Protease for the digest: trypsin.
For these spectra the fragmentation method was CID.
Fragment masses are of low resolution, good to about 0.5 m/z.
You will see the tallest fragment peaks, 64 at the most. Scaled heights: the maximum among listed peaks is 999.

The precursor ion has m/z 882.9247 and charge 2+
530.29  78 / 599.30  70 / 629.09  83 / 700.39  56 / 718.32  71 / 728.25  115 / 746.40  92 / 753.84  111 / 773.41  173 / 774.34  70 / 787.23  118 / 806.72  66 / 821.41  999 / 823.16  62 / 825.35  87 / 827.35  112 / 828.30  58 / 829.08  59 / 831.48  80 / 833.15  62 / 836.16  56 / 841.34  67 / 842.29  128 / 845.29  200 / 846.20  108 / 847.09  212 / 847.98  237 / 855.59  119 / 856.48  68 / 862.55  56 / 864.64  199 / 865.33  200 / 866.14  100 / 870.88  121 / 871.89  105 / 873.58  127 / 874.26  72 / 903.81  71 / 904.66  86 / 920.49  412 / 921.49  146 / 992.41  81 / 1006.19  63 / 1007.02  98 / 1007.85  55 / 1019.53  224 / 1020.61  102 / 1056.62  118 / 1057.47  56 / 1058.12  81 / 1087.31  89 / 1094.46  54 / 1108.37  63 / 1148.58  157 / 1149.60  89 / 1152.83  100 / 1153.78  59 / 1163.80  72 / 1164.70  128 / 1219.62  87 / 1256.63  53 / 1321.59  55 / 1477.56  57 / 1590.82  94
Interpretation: EEWTAEVFDQELLR, 0.99
Modifications: none
Formula: C79H117N19O27
Calculated monoisotopic mass: 1763.8366 Da
Precursor error: -1.0 ppm
Observed mass: 1763.835 Da
Order taken from the database: W3-T4, D9-Q10, E11-L12
Peak labels: y4 at 530.29 | b5-H2O at 599.30 | a6 at 718.32 | b6-H2O at 728.25 | b6 at 746.40 | y12^2 at 753.84 | y6 at 773.41 | y6 iso1 at 774.34 | b7-H2O at 827.35 | b7-H2O iso1 at 828.30 | b7 at 845.29 | b7 iso1 at 846.20 | y7 at 920.49 | y7 iso1 at 921.49 | b8 at 992.41 | y8 at 1019.53 | y8 iso1 at 1020.61 | y9 at 1148.58 | y9 iso1 at 1149.60 | y10 at 1219.62 | b12 at 1477.56 | b13 at 1590.82